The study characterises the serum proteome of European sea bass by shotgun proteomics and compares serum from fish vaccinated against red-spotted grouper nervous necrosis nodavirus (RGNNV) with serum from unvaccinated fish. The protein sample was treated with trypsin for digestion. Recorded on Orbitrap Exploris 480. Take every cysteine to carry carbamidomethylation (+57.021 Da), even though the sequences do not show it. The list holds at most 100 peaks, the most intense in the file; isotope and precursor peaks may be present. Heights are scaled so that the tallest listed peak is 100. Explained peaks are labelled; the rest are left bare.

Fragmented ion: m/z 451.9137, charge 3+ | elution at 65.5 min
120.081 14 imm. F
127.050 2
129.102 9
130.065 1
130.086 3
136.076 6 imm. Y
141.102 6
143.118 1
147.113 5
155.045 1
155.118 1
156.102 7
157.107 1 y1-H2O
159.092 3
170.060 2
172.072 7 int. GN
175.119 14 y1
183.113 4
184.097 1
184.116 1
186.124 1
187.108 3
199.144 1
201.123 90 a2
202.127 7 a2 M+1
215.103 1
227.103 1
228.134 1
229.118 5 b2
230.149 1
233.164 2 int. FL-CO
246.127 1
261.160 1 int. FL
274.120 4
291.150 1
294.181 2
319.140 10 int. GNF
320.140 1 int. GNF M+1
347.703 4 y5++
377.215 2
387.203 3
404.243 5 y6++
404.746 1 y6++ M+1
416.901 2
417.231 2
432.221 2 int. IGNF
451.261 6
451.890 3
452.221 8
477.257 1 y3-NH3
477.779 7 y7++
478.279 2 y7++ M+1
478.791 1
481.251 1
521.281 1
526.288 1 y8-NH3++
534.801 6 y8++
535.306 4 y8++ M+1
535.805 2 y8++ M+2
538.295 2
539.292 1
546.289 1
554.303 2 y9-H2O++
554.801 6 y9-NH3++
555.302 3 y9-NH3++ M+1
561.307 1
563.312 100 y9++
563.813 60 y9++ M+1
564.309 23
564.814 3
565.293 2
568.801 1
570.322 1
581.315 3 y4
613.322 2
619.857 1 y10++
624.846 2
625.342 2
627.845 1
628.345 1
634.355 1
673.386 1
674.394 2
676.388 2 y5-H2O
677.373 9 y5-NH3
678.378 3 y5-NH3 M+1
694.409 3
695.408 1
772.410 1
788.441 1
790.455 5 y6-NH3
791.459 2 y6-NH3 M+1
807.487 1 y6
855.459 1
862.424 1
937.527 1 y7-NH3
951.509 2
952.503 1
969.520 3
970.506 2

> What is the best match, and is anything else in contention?
1. DIGNFLLSYRR (0.99)

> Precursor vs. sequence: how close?
The error is -0.6 ppm, given a calculated m/z of 451.9140.

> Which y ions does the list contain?
y1, y4, y5, y6, y7, y8, y9 and y10.